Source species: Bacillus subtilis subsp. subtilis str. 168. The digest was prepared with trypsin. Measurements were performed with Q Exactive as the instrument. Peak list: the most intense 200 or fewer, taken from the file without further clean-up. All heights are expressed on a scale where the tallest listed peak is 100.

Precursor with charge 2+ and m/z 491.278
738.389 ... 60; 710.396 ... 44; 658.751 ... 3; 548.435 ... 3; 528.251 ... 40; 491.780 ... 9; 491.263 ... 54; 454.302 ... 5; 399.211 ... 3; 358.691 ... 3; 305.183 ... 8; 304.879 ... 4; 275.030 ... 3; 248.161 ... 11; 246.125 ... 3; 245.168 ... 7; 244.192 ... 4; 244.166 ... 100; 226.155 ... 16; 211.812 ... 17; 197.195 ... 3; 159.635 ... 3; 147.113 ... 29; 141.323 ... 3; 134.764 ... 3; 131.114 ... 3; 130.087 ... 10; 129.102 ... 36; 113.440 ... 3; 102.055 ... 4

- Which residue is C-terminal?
  Lysine, symbol K.

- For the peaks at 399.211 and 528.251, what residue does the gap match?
  A difference of 129.040 is observed; it matches glutamate (E), residue mass 129.043.

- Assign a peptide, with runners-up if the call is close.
  RNQEPLPK, probability 99%

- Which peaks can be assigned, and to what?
  147.113 = y1, 244.166 = y2, 454.302 = y4, 399.211 = b3, 528.251 = b4, 738.389 = b6, 129.102 = y1-H2O, 130.087 = y1-NH3, 226.155 = y2-H2O, 710.396 = a6, 102.055 = imm. E, 245.168 = y2 M+1

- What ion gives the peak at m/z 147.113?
  Ion y1 is the peak at m/z 147.113: the last residue (K), charge 1+.

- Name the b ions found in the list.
  b3, b4 and b6.